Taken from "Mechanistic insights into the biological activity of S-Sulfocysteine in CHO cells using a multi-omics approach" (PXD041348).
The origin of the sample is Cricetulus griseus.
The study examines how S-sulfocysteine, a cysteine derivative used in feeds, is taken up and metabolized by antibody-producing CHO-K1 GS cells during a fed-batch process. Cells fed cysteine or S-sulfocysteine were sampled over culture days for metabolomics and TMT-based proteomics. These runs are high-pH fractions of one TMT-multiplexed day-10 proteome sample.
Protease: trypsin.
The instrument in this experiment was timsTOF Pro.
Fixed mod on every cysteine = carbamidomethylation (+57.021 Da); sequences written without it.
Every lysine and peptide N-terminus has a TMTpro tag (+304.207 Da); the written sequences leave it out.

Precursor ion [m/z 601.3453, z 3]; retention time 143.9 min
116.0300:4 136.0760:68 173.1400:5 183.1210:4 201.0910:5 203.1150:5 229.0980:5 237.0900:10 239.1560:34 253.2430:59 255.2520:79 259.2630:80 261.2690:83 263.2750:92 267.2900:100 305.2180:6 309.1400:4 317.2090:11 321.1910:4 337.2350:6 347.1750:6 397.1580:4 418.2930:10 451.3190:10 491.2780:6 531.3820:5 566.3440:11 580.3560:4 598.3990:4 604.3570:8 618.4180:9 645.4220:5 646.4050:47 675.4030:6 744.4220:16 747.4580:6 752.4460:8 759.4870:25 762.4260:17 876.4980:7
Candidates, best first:
- ADIASLAEEFK, 90%
Modifications: only the fixed ones
Formula: C69[13C]14H134N14[15N]4O25
Theoretical neutral mass: 1801.0119 Da
Mass error: +1.2 ppm
Cleavages seen: 6 of 10
Ion assignments:
* 451.32 = y(1)
* 491.28 = b(2)
* 598.40 = y(2)
* 604.36 = b(3)
* 675.40 = b(4)
* 744.42 = b(5)-H2O
* 762.43 = b(5)